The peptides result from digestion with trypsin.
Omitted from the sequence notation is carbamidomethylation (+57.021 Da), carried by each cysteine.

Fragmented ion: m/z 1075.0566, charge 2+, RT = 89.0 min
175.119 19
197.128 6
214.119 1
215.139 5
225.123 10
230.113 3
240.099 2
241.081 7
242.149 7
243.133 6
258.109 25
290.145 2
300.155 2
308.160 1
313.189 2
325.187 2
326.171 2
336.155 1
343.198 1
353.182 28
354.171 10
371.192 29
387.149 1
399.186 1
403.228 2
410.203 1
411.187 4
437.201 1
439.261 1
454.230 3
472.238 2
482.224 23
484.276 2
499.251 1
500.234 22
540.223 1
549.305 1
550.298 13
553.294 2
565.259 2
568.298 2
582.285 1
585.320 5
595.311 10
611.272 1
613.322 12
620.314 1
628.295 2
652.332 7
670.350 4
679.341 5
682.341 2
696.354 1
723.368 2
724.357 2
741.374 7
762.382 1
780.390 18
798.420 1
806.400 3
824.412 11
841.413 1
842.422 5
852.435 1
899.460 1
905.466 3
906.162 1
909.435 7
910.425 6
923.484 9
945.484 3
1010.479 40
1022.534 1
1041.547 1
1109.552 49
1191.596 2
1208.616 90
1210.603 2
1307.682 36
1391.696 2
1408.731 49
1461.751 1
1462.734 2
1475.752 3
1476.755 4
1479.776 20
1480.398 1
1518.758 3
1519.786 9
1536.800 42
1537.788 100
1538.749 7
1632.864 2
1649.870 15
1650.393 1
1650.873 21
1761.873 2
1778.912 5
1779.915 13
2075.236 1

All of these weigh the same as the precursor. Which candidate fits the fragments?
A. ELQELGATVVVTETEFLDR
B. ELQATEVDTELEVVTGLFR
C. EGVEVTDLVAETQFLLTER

Answer A: ELQELGATVVVTETEFLDR. Matched b and y ions stand at 23 for A, 4 for B and 2 for C.

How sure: very high, 99%
Identified fragments: 175.119 (y1), 290.145 (y2), 403.228 (y3), 550.298 (y4), 679.341 (y5), 780.390 (y6), 909.435 (y7), 1010.479 (y8), 1109.552 (y9), 1208.616 (y10), 1307.682 (y11), 1408.731 (y12), 1479.776 (y13), 1536.800 (y14), 1649.870 (y15), 1778.912 (y16), 243.133 (b2), 371.192 (b3), 500.234 (b4), 613.322 (b5), 670.350 (b6), 741.374 (b7), 842.422 (b8), 762.382 (y6-H2O), 1191.596 (y10-NH3), 1391.696 (y12-NH3), 696.354 (y12-NH3^2), 1461.751 (y13-H2O), 1462.734 (y13-NH3), 1518.758 (y14-H2O), 1632.864 (y15-NH3), 1761.873 (y16-NH3), 945.484 (y17-NH3^2), 225.123 (b2-H2O), 353.182 (b3-H2O), 354.171 (b3-NH3), 482.224 (b4-H2O), 595.311 (b5-H2O), 652.332 (b6-H2O), 723.368 (b7-H2O), 724.357 (b7-NH3), 824.412 (b8-H2O), 923.484 (b9-H2O), 215.139 (a2), 343.198 (a3), 472.238 (a4), 585.320 (a5), 230.113 (internal-GAT), 240.099 (internal-QE-H2O), 242.149 (internal-LQ), 258.109 (internal-QE), 300.155 (internal-ELG), 484.276 (internal-LQEL), 1650.873 (y15 M+1)